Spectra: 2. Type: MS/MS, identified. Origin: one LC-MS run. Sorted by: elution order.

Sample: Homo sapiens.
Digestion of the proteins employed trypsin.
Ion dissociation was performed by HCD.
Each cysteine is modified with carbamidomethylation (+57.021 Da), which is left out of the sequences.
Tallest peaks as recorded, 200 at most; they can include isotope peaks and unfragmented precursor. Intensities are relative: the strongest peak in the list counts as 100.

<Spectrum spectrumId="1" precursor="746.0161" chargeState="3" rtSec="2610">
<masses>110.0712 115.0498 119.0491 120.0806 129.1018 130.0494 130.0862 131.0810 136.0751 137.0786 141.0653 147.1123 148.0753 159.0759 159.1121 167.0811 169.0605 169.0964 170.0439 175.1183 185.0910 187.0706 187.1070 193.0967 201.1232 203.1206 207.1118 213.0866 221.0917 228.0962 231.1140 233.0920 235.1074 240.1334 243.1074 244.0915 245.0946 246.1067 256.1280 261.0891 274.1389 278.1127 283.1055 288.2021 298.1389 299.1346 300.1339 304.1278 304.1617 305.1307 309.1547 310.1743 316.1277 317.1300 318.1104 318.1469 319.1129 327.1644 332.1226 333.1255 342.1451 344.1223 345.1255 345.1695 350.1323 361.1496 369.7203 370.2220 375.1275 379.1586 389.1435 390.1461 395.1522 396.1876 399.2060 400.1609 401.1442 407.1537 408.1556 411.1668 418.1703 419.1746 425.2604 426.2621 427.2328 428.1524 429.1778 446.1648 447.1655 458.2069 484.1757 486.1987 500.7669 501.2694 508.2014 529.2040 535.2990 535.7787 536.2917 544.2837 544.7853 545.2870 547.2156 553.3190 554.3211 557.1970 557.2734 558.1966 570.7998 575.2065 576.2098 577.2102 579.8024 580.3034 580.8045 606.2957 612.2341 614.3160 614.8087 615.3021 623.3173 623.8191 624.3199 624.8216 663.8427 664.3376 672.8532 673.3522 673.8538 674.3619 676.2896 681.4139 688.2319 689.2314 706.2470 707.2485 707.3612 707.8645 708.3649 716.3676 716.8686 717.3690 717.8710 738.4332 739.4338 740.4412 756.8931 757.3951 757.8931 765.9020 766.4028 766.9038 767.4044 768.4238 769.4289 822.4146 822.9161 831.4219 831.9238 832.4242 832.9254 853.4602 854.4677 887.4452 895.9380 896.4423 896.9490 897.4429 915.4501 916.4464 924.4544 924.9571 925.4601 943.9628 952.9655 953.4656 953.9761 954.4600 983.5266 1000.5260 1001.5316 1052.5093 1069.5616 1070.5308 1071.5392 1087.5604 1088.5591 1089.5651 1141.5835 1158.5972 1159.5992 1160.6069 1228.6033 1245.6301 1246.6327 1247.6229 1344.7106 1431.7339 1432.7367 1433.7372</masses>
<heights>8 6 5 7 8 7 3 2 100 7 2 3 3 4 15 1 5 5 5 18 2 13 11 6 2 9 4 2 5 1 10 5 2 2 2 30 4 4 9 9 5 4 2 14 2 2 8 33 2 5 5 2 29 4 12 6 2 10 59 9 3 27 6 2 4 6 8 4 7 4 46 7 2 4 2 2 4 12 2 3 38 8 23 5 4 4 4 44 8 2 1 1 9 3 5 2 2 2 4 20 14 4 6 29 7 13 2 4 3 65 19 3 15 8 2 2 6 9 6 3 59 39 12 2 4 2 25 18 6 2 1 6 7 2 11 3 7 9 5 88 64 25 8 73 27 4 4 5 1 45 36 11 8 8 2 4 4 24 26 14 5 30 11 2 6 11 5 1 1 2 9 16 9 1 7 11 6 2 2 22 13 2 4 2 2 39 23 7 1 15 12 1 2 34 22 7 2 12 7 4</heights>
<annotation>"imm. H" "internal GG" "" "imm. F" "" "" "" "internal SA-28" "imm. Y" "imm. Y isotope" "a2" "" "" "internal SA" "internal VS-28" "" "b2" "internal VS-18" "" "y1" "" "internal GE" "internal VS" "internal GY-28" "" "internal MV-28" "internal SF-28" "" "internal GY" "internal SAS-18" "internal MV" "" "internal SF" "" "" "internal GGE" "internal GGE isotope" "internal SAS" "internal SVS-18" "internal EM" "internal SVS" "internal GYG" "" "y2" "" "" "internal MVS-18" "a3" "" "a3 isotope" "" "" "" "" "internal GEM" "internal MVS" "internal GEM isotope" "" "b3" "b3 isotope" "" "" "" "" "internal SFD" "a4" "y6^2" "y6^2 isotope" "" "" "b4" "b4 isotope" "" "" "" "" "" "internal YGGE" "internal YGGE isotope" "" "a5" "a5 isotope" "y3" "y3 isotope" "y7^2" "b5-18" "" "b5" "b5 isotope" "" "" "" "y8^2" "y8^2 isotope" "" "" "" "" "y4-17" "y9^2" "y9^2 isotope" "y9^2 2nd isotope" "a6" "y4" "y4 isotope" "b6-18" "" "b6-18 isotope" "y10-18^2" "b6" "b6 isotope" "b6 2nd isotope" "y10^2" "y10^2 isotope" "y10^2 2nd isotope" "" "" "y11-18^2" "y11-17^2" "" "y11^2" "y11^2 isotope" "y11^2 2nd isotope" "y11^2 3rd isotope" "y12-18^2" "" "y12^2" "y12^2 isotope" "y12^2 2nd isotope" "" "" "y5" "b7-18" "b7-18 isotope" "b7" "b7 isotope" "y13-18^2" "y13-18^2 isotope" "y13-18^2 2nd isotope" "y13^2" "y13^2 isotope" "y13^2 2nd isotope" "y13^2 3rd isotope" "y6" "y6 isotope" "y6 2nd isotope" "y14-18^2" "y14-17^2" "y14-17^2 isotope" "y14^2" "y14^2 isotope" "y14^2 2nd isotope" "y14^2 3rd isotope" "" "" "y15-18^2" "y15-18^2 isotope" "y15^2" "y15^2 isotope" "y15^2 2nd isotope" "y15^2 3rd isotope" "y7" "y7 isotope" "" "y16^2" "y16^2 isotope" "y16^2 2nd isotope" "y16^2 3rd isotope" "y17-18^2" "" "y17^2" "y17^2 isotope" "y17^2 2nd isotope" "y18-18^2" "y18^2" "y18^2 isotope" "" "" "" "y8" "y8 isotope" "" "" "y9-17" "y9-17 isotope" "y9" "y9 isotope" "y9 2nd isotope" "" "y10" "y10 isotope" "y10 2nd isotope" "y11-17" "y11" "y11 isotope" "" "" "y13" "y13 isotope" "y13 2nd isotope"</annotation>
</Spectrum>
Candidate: [Gln->pyro-Glu]-QGYGGEMVSVSASFDGKQHLR
Confidence: 0.99
Other candidates: none
Mods: cyclisation to pyroglutamate on the N-terminus
Residues whose order the peaks leave open: Q1-G2

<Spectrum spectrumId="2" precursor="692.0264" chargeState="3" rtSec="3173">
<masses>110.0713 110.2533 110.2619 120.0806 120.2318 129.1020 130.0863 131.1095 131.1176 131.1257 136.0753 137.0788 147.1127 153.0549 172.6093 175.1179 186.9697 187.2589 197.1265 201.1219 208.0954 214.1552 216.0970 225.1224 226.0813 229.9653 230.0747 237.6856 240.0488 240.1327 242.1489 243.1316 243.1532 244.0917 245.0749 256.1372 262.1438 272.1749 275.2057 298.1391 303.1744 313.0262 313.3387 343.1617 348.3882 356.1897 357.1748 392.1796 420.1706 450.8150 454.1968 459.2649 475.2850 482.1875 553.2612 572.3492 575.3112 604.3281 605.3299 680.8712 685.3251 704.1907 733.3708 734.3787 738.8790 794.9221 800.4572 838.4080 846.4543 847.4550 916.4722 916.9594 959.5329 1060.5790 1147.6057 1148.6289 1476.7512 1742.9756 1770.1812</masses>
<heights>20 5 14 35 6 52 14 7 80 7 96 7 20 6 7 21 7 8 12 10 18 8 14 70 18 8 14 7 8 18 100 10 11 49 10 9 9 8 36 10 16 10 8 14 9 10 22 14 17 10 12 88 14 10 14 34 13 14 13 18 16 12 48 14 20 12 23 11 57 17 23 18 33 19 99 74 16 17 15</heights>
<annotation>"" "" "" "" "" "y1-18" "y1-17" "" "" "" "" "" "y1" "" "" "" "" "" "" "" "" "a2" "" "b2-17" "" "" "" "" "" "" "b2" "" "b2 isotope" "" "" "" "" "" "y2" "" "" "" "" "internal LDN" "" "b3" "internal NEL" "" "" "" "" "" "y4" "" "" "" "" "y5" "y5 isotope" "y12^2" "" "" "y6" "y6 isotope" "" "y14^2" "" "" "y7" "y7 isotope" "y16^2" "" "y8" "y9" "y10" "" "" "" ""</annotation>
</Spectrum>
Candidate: LQNELDNVSTLLEEAEKK via the M+1 peak
Confidence: 0.90
Other candidates: none
Mods: none
Residues whose order the peaks leave open: L1-Q2, L5-D6, N7-V8, A15-E16